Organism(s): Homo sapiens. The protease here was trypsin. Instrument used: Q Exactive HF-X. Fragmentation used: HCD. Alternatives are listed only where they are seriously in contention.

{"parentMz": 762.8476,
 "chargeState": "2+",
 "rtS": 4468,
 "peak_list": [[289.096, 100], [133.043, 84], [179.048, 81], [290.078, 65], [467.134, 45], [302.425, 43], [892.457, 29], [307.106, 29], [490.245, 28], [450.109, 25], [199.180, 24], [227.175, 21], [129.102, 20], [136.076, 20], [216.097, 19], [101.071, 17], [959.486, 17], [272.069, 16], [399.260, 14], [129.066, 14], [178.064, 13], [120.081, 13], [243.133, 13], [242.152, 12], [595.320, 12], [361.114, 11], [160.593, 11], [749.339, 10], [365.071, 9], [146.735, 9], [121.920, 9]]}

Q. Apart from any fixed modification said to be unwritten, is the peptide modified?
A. Yes; carbamidomethylation on C6, carbamidomethylation on C11 and carbamidomethylation on C13.

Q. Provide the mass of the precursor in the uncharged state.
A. In daltons, 1523.681, from (m/z − 1.00728) × 2.

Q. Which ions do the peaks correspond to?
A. 179.048 -> y1 +C[Carbamidomethyl], 307.106 -> y2 +Q, 467.134 -> y3 +C[Carbamidomethyl], 227.175 -> b2 +LL, 399.260 -> b4 +AT, 959.486 -> b9, 289.096 -> y2-H2O, 290.078 -> y2-NH3, 450.109 -> y3-NH3, 199.180 -> a2, 101.071 -> immonium Q, 133.043 -> immonium C(cam)

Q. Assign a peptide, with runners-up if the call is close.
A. LLATLC[Carbamidomethyl]SAEVC[Carbamidomethyl]QC[Carbamidomethyl] (confidence 0.99)

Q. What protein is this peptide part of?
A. Complement C4-A (C4A, P0C0L4), residues 1578 to 1590; number of other genes with the same peptide: 1.